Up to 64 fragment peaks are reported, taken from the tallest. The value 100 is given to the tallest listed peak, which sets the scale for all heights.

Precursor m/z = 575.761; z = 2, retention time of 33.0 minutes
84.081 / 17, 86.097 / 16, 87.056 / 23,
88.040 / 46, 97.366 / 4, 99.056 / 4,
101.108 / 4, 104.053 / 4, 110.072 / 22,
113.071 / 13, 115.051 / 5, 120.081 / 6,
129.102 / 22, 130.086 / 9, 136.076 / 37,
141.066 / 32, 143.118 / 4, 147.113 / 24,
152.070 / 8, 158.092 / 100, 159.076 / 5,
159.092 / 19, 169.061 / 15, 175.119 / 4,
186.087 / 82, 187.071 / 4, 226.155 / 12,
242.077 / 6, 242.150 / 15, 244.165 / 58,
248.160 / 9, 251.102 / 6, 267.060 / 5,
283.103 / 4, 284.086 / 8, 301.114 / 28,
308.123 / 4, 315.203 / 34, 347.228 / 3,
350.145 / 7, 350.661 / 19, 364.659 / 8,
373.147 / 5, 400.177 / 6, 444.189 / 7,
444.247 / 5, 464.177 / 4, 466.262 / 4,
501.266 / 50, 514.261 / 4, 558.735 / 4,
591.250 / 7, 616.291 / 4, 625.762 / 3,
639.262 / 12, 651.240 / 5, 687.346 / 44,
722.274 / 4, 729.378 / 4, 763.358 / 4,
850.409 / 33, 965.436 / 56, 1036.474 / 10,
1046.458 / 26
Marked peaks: 147.11 is y1, 244.17 is y2, 315.20 is y3, 444.25 is y4, 501.27 is y5, 687.35 is y6, 850.41 is y7, 965.44 is y8, 1036.47 is y9, 186.09 is b2, 301.11 is b3, 464.18 is b4, 129.10 is y1-H2O, 130.09 is y1-NH3, 226.16 is y2-H2O, 169.06 is b2-NH3, 283.10 is b3-H2O, 284.09 is b3-NH3, 87.06 is a1, 158.09 is a2, 159.08 is internal AD-CO, 187.07 is internal AD, 444.19 is internal WGEA, 84.08 is imm K-NH3, 88.04 is imm D, 101.11 is imm K, 136.08 is imm Y, 159.09 is imm W
Matches: {"NADYWGEAPK": "near certain, 99%"}
PTMs: none | Theoretical neutral mass: 1149.5091 Da | Bonds covered: 9 of 9 | Species: Paracoccus denitrificans | Measured neutral mass: 1149.507 Da | Residues the ladder does not order: none

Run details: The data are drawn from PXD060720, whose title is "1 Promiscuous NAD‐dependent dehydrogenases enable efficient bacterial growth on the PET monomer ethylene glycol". Sample source (organism): Paracoccus denitrificans SD1. Recorded for this sample: material: cells. Enzyme: trypsin. Fragmentation was carried out by HCD, with Orbitrap Exploris 480 as the instrument.